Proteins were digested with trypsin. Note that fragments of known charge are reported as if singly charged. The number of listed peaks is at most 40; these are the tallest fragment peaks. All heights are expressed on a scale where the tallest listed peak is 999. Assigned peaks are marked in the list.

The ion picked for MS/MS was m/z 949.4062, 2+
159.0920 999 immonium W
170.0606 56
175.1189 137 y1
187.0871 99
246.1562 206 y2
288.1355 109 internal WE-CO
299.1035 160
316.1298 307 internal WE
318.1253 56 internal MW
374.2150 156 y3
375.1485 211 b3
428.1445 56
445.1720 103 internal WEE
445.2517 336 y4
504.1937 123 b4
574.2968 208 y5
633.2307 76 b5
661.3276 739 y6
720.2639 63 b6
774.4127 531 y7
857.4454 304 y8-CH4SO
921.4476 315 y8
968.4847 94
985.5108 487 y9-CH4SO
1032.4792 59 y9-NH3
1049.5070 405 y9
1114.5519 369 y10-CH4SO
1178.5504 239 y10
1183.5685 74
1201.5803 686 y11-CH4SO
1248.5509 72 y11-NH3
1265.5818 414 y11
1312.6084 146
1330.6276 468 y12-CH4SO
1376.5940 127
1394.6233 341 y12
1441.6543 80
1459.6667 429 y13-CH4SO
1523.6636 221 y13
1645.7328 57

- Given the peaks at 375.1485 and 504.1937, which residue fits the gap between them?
  Measured gap 129.0452 versus residue mass 129.0426: a match to glutamate (E).

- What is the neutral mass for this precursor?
  1896.798 Da, from (m/z − 1.00728) × 2.

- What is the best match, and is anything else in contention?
  GMWEESEQM[+15.9949]LSEAQAR (prob. 99%)

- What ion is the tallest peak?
  The ion at m/z 159.0920 is immonium W, corresponding to the immonium ion of tryptophan.